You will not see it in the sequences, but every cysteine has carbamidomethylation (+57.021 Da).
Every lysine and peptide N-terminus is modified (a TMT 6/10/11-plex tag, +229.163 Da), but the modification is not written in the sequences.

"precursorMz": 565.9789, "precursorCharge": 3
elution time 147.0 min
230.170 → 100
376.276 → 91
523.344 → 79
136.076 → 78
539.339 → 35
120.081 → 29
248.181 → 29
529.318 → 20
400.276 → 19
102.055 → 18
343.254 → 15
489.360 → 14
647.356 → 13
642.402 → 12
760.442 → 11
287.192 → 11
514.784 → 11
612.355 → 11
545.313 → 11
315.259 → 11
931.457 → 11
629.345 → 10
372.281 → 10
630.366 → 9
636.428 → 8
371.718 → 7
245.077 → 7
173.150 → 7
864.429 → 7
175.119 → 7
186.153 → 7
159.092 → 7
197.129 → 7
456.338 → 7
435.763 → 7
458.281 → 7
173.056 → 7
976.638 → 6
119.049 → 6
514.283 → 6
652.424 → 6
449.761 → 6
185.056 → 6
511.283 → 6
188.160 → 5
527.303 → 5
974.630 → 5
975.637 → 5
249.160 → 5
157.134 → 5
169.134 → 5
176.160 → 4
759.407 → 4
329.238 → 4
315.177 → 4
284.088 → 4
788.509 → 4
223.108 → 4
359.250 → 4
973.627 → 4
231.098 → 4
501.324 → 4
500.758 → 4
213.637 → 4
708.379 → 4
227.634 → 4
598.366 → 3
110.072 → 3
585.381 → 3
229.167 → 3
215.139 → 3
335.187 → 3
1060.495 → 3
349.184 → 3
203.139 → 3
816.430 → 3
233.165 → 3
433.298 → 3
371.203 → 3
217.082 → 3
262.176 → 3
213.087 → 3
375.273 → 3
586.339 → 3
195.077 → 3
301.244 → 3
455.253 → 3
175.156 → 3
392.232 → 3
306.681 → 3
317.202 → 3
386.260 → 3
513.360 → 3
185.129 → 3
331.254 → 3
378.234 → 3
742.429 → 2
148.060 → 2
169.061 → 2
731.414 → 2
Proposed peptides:
1. GIETEGDEIFK (confidence 99%)
Modified residues: only the fixed ones; Chemical formula: C70[13C]8H124N14[15N]2O25; Error: +0.9 ppm; Bond coverage: 10 of 10; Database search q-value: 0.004; Species: Emiliania huxleyi; Measured neutral mass: 1694.915 Da
Labelled peaks:
m/z 376.28: y1
m/z 523.34: y2
m/z 262.18: y2++
m/z 636.43: y3
m/z 287.19: b1
m/z 400.28: b2
m/z 529.32: b3
m/z 630.37: b4
m/z 759.41: b5
m/z 816.43: b6
m/z 931.46: b7
m/z 1060.50: b8
m/z 359.25: y1-NH3
m/z 612.36: b4-H2O
m/z 372.28: a2
m/z 501.32: a3
m/z 731.41: a5
m/z 102.06: imm(E)
m/z 120.08: imm(F)
m/z 230.17: tag ion

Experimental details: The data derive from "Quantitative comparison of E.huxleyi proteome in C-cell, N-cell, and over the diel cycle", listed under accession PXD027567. Sample: Emiliania huxleyi. The proteins underwent trypsin digestion. Fragmentation by HCD; spectra measured on Q Exactive HF.